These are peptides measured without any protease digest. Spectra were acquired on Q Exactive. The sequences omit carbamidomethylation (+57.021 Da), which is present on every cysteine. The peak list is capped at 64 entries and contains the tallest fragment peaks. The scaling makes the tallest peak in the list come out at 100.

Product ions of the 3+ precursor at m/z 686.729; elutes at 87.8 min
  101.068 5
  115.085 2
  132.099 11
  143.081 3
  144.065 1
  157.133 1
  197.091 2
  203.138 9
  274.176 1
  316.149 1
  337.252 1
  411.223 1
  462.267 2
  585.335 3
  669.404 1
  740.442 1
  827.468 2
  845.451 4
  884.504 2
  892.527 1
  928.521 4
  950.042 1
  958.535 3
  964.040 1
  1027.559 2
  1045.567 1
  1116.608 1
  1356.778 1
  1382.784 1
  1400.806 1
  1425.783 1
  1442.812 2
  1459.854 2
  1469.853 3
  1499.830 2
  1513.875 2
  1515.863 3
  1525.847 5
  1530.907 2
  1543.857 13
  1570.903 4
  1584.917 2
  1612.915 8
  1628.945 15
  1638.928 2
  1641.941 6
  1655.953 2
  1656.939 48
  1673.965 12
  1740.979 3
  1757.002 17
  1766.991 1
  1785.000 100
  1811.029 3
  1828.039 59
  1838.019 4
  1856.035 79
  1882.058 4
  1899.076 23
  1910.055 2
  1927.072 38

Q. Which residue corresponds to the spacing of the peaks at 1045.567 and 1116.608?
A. A residue mass of 71.037, that of alanine (A), matches the observed gap of 71.041.

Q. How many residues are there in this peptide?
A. 19 residues long.

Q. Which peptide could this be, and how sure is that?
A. [Acetyl]-TATLRPYLSAVRATLQAAL
Confidence: very strong, 99%

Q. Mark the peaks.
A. 132.099 = y1, 203.138 = y2, 274.176 = y3, 144.065 = b1, 316.149 = b3, 585.335 = b5, 845.451 = b7, 958.535 = b8, 1045.567 = b9, 1116.608 = b10, 1442.812 = b13, 1543.857 = b14, 1656.939 = b15, 1785.000 = b16, 1856.035 = b17, 928.521 = b17 2+, 1927.072 = b18, 964.040 = b18 2+, 1612.915 = y15-NH3, 197.091 = b2-H2O, 411.223 = b4-H2O, 1027.559 = b9-H2O, 1425.783 = b13-NH3, 1525.847 = b14-H2O, 1638.928 = b15-H2O, 1766.991 = b16-H2O, 1838.019 = b17-H2O, 1910.055 = b18-NH3, 1515.863 = a14, 1628.945 = a15, 1757.002 = a16, 1828.039 = a17, 1899.076 = a18, 143.081 = internal-AA

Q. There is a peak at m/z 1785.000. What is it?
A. Peak at m/z 1785.000, assigned b16: the first 16 residues (TATLRPYLSAVRATLQ), charge 1+.

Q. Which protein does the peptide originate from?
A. Actin-related protein 2/3 complex subunit 4 (Arpc4, P59999), residues 2 to 20.

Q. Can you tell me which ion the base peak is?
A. The peak at m/z 1785.000 is assigned to b16, which represents the first 16 residues (TATLRPYLSAVRATLQ), charge 1+.